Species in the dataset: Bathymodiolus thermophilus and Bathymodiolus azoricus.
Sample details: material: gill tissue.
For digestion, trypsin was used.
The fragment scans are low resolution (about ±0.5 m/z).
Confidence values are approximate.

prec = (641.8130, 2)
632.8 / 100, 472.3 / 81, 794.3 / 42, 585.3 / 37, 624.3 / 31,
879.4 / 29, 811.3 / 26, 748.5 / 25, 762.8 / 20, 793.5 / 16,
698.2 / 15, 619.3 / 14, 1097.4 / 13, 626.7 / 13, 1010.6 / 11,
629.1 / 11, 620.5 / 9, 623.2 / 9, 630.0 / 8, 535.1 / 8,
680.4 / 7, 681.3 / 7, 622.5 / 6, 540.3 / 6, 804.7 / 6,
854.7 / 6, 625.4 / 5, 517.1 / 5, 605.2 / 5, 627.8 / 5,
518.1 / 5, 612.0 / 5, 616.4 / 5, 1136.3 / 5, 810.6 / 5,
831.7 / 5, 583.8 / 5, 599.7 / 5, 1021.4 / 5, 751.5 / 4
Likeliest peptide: ANSMMYLPIDK
How sure: firm
Modified residues: none | Precursor error: +1.3 ppm | Share of listed intensity explained: 65% | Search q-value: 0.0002 | Measured neutral mass: 1281.611 Da | Residues the ladder does not order: A1-N2, P8-I9, D10-K11
Assigned peaks: 472.3 is y4, 585.3 is y5, 748.5 is y6, 879.4 is y7, 1010.6 is y8, 1097.4 is y9, 535.1 is b5, 698.2 is b6, 811.3 is b7, 1021.4 is b9, 517.1 is b5-18, 680.4 is b6-18, 794.3 is b7-17, 632.8 is precursor-18^2